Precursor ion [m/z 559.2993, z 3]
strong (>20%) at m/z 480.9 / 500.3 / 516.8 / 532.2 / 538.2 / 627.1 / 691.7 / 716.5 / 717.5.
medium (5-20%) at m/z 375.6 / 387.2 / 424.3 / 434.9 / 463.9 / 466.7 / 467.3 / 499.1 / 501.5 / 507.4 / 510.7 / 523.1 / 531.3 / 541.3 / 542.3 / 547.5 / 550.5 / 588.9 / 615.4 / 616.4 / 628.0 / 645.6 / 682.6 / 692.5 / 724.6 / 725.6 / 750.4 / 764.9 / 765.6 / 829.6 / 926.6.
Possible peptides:
  M(ox)M(ox)EGRLPITDILVR: 99%
PTMs: oxidation on M1 and oxidation on M2; Elemental formula: C71H126N20O22S2; Monoisotopic mass: 1674.8797 Da; Precursor mass error: -2.2 ppm; Intensity explained: 55%; Observed mass: 1674.876 Da; Order taken from the database: G4-L6, L12-R14
Interpreted peaks: 387.2 [y3] | 500.3 [y4] | 615.4 [y5] | 716.5 [y6] | 829.6 [y7] | 926.6 [y8] | 463.9 [y8++] | 627.1 [y11++] | 691.7 [y12++] | 764.9 [y13++] | 750.4 [b6] | 480.9 [b8++] | 531.3 [b9++] | 588.9 [b10++] | 645.6 [b11++] | 682.6 [y12-H2O++] | 424.3 [b7++ or b3] | 501.5 [y4 isotope] | 616.4 [y5 isotope] | 717.5 [y6 isotope]

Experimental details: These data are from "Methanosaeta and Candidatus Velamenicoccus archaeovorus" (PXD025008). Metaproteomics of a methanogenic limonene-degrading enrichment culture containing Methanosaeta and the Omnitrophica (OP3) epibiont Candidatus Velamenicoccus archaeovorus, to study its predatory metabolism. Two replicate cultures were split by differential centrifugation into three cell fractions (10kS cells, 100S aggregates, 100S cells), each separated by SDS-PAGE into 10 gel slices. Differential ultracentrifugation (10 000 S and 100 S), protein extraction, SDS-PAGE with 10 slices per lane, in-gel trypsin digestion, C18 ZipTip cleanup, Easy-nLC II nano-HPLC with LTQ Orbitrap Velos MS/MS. The sample: run type: fraction series; organism: Methanosaeta and Candidatus Velamenicoccus archaeovorus (enrichment culture); material: cells; medium: methanogenic medium with limonene as carbon source; extract: 10 000 S pellet (10kS cells); fraction: gel slice 01. Cleavage enzyme: trypsin. Instrument: LTQ Orbitrap Velos; fragmentation: CID. Fragment masses are of low resolution, good to about 0.5 m/z.